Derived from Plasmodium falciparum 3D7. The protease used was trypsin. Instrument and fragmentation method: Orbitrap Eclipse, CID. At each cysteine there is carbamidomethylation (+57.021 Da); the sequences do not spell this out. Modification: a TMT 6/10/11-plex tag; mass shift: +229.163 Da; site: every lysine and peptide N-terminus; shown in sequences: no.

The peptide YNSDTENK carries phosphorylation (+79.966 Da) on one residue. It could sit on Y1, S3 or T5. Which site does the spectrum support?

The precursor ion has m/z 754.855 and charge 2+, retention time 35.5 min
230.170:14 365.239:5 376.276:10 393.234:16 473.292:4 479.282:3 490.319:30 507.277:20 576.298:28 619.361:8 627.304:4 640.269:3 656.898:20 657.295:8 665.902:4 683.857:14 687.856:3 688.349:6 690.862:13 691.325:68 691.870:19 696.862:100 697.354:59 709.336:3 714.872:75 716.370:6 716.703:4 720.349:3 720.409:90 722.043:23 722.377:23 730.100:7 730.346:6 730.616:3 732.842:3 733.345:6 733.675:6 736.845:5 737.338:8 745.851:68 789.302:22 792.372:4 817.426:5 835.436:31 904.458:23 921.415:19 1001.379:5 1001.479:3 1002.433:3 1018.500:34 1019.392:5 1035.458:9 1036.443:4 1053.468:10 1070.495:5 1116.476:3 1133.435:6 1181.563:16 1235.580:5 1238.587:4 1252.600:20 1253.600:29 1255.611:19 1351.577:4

The modification sits at S3, so the peptide is YNS(+79.97)DTENK. When tested against b1 at 393.234, b2 at 507.277 and y7 at 1116.476, the placement at S3 holds and the placement at Y1 does not. The ion evidence from y4 at 720.409, b4 at 789.302 and y5 at 835.436 matches a modified S3 and not a modification on T5.

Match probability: 99%
Fragment ions: 376.276 y1, 490.319 y2, 619.361 y3, 720.409 y4, 835.436 y5, 1002.433 y6, 1116.476 y7, 393.234 b1, 507.277 b2, 789.302 b4, 1019.392 b6, 1133.435 b7, 473.292 y2-NH3, 817.426 y5-H2O, 904.458 y6-H3PO4, 1018.500 y7-H3PO4, 576.298 b3-H3PO4, 691.325 b4-H3PO4, 792.372 b5-H3PO4, 921.415 b6-H3PO4, 1001.379 b6-H2O, 1035.458 b7-H3PO4, 365.239 a1, 479.282 a2, 745.851 precursor-H2O++, 230.170 tag ion